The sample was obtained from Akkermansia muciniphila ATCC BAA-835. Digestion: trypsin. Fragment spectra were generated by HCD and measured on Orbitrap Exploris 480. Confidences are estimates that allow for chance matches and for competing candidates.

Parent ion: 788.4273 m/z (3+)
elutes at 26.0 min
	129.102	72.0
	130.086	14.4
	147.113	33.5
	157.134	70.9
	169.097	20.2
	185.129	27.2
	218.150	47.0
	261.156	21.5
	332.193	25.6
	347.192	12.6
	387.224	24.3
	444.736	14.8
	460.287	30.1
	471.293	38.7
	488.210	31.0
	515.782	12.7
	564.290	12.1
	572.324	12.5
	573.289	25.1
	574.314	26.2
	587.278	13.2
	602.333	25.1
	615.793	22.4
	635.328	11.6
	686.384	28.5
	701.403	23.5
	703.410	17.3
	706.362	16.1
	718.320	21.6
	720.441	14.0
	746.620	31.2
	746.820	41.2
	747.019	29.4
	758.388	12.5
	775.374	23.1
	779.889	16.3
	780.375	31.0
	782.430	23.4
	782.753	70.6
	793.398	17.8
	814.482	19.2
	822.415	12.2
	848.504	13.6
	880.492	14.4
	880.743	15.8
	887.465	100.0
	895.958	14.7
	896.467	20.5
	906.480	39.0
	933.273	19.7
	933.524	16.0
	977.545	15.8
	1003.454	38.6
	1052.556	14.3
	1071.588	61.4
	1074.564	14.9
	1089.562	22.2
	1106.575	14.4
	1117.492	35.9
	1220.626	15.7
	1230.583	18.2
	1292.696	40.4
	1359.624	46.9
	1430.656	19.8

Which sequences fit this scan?
SLRTDLKSELNEEQFIKANK
Certainty: 0.99

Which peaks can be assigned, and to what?
y1 147.113, y2 261.156, y3 332.193, y4 460.287, y6 720.441, y7 848.504, y8 977.545, y9 1106.575, y10 1220.626, b6 686.384, b7 814.482, b9++ 515.782, b10++ 572.324, b13++ 758.388, b14++ 822.415, b15++ 895.958, y1-H2O 129.102, y1-NH3 130.086, y6-NH3 703.410, y9-NH3 1089.562, y15-NH3++ 887.465, precursor-H2O+++ 782.430, precursor-NH3+++ 782.753, b15++ isotope 896.467
Likely interfering peptide: RDTDVMGLDNLEAK, 2+, precursor 788.89. Ions: y2 218.150, y3 347.192, b4 488.210, b5 587.278, b6 718.320, b9 1003.454, b10 1117.492, b11 1230.583, b12 1359.624, b13 1430.656